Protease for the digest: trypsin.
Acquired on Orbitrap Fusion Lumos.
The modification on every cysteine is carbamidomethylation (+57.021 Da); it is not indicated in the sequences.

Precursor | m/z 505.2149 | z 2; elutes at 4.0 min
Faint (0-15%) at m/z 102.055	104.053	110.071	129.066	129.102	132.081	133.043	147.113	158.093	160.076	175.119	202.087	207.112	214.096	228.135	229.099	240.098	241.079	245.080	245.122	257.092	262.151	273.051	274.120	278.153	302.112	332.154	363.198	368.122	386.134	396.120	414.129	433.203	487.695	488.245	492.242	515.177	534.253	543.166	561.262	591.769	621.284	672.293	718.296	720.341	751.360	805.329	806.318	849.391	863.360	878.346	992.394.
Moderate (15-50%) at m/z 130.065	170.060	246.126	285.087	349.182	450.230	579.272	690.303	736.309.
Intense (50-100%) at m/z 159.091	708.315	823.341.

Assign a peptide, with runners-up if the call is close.
- WDEETSSR, probability 0.99

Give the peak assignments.
  102.055 immonium E
  158.093 y1-NH3
  159.091 immonium W
  175.119 y1
  245.122 y2-NH3
  262.151 y2
  274.120 a2
  302.112 b2
  332.154 y3-NH3
  349.182 y3
  433.203 y4-NH3
  450.230 y4
  561.262 y5-H2O
  579.272 y5
  690.303 y6-H2O
  708.315 y6
  805.329 y7-H2O
  806.318 y7-NH3
  823.341 y7

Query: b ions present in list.
b2.

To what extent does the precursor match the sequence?
Computed m/z 505.2147, giving +0.4 ppm error.

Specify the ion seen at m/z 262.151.
m/z 262.151 is labelled y2, which refers to the last 2 residues (SR), charge 1+.

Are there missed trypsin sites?
It has none.